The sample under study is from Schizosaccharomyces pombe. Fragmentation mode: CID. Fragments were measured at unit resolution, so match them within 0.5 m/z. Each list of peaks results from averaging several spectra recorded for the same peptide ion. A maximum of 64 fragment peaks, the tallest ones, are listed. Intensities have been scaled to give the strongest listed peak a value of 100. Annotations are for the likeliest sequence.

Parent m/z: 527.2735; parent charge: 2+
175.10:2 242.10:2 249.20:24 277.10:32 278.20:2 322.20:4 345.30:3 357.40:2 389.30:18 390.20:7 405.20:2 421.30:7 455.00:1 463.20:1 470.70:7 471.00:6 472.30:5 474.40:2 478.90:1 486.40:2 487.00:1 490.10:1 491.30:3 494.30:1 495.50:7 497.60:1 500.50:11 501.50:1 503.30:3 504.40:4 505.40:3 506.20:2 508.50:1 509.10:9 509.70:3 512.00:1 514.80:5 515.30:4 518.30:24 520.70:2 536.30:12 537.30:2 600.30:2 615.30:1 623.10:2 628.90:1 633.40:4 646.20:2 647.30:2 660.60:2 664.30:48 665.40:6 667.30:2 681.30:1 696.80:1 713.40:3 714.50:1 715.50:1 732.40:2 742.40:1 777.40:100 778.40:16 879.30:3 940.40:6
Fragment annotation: y2 +M[+15.9949]R 322.20, y3 +V 421.30, y4 +D 536.30, y5 +Q 664.30, y6 +I 777.40, y6(2+) 389.30, y7 +Y 940.40, y7(2+) 470.70, b2 +IY 277.10, b3 +I 390.20, b5 +QD 633.40, b7 +VM[+15.9949] 879.30, y5-NH3 647.30, a2 249.20, y4 M+1 537.30, y5 M+1 665.40, y6 M+1 778.40
Candidate: IYIQDVM[+15.9949]R
Estimated probability: 99%
Modifications: oxidation on M7
Theoretical neutral mass: 1052.5325 Da
Backbone bonds with an ion: 7 of 7
Species: Schizosaccharomyces pombe
Stretches of unproven order: none